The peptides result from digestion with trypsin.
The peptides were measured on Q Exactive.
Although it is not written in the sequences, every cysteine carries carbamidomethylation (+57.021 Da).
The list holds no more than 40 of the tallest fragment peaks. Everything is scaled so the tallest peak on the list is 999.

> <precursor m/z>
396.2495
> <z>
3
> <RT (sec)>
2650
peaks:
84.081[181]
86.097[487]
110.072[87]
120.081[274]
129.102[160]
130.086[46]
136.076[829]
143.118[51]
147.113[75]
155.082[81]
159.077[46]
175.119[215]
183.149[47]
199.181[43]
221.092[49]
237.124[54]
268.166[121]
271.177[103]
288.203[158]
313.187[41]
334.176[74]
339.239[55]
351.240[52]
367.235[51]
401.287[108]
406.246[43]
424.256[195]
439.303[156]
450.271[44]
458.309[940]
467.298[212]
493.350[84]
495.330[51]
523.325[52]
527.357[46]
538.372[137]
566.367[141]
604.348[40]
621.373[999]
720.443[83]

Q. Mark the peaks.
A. y(1) at 175.119; y(2) at 288.203; y(3) at 401.287; y(4) at 458.309; y(5) at 621.373; y(6) at 720.443; b(5) at 467.298; b(6) at 566.367; b(9)++ at 450.271; y(2)-NH3 at 271.177; y(5)-NH3 at 604.348; a(5) at 439.303; a(6) at 538.372; internal GP at 155.082; internal YG at 221.092; internal GPL at 268.166; internal YGL at 334.176; internal GPLV at 367.235; imm. K-NH3 at 84.081; imm. L/I at 86.097; imm. Y at 136.076

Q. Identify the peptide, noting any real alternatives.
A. AKGPLVYGLIR, 99%

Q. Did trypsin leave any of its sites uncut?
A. Uncut after K2; total 1.

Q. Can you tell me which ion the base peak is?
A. The peak at m/z 621.373 comes from y(5), that is, the last 5 residues (YGLIR), charge 1+.

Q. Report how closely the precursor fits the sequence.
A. A theoretical m/z of 396.2484 puts the error at +2.8 ppm.